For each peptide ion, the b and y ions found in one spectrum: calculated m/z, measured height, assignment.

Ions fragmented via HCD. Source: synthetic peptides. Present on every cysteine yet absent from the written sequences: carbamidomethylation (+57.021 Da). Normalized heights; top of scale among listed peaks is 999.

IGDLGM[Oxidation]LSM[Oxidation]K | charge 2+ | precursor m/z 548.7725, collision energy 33
147.113 191 "y1+" / 171.113 315 "b2+" / 286.140 999 "b3+" / 294.148 96 "y2+" / 381.180 263 "y3+" / 399.224 63 "b4+" / 406.206 49 "y7++" / 456.245 26 "b5+" / 463.720 22 "y8++" / 492.230 27 "y9++"
494.264 155 "y4+" / 603.281 55 "b6+" / 641.300 87 "y5+" / 698.321 698 "y6+" / 811.405 227 "y7+" / 926.432 219 "y8+" / 983.454 672 "y9+"

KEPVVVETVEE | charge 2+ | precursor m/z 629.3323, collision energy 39
148.060 999 "y1+" / 258.145 398 "b2+" / 277.103 203 "y2+" / 326.705 46 "b6++" / 355.198 23 "b3+" / 376.171 32 "y3+" / 391.226 18 "b7++" / 441.750 25 "b8++" / 454.266 217 "b4+" / 477.219 11 "y4+"
553.334 628 "b5+" / 652.403 366 "b6+" / 781.445 209 "b7+" / 882.493 162 "b8+" / 981.562 17 "b9+"

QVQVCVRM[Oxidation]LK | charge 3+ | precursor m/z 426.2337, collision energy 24
147.113 94 "y1+" / 228.134 92 "b2+" / 260.197 21 "y2+" / 282.170 25 "y4++" / 331.705 57 "y5++" / 356.193 4 "b3+" / 407.232 12 "y3+" / 411.720 611 "y6++" / 455.261 4 "b4+" / 461.254 889 "y7++"
509.252 6 "b8++" / 525.283 999 "y8++" / 563.333 24 "y4+" / 565.794 61 "b9++" / 574.818 131 "y9++" / 662.402 22 "y5+" / 822.432 60 "y6+" / 921.501 17 "y7+"

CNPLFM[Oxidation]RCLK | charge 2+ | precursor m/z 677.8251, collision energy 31
147.113 345 "y1+" / 260.197 819 "y2+" / 275.081 780 "b2+" / 372.134 136 "b3+" / 485.218 90 "b4+" / 540.788 999 "y8++" / 576.329 63 "y4+" / 597.810 118 "y9++" / 723.364 136 "y5+" / 870.432 377 "y6+"
983.516 153 "y7+" / 1080.569 617 "y8+"

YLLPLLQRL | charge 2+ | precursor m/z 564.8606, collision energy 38
132.102 7 "y1+" / 277.155 376 "b2+" / 288.203 20 "y2+" / 370.245 140 "y6++" / 390.239 7 "b3+" / 416.262 73 "y3+" / 426.787 5 "y7++" / 529.346 231 "y4+" / 642.430 188 "y5+" / 739.482 999 "y6+"
852.567 220 "y7+" / 965.651 28 "y8+"

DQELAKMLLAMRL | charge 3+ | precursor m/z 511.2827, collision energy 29
132.102 411 "y1+" / 244.093 456 "b2+" / 245.644 119 "y4++" / 419.243 282 "y3+" / 486.219 97 "b4+" / 490.281 999 "y4+" / 523.814 269 "y9++" / 557.257 91 "b5+" / 580.356 339 "y10++" / 603.365 804 "y5+"
644.878 852 "y11++" / 716.449 199 "y6+" / 816.392 259 "b7+" / 847.489 180 "y7+" / 929.476 188 "b8+"

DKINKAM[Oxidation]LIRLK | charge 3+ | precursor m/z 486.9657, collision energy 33
147.113 695 "y1+" / 244.129 300 "b2+" / 260.197 235 "y2+" / 321.737 26 "y5++" / 335.698 28 "b6++" / 357.213 141 "b3+" / 395.254 43 "y6++" / 416.298 120 "y3+" / 430.773 70 "y7++" / 465.758 29 "b8++"
494.820 238 "y8++" / 529.382 188 "y4+" / 551.842 619 "y9++" / 608.384 999 "y10++" / 642.466 211 "y5+" / 672.431 42 "y11++" / 789.502 102 "y6+" / 860.539 103 "y7+"